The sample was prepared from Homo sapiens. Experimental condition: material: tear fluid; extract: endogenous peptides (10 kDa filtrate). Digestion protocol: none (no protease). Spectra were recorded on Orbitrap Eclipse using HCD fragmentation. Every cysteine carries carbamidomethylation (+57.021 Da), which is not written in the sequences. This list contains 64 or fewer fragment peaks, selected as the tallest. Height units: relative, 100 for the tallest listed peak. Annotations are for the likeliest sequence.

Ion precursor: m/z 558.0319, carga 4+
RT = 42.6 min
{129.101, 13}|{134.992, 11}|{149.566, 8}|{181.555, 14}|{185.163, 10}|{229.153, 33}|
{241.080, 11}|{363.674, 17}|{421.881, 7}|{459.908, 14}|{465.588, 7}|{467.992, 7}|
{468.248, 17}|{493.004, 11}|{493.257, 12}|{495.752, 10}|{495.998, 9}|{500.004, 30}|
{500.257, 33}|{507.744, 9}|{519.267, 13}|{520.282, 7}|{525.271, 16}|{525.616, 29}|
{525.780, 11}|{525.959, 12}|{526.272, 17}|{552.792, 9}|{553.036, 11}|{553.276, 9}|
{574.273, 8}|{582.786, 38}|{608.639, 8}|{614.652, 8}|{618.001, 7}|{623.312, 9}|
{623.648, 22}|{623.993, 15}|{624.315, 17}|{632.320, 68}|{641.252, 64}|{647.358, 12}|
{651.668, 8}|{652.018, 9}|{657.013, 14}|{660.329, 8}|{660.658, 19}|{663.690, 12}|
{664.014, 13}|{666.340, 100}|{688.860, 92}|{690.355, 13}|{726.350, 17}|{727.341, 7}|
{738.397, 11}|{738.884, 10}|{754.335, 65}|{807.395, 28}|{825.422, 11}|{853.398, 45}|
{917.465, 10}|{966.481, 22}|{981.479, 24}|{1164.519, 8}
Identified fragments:
519.27,y4
647.36,y5 +K
807.40,y6 +C
468.25,y7++ +K
525.27,y8++ +N
582.79,y9++ +D
632.32,y10++ +V
421.88,y10+++
688.86,y11++ +L
738.40,y12++ +V
663.69,y16+++
241.08,b2 +(-17.03)-QE
641.25,b5 +DER
754.34,b6 +I
853.40,b7 +V
966.48,b8 +L
574.27,y9-NH3++
623.31,y10-H2O++
Candidate sequences:
1) (-17.03)-QEDERIVLVDNKCKCARI, 0.99
Modifications: cyclisation to pyroglutamate on the N-terminus
Elemental formula: C92H157N29O31S2
Monoisotopic mass: 2228.1042 Da
Mass error: -2.5 ppm
Share of listed intensity explained: 43%
Bonds covered: 11 of 17
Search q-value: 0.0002
Protein's organism: Homo sapiens
Order taken from the database: Q1-E2, D3-R5, C15-I18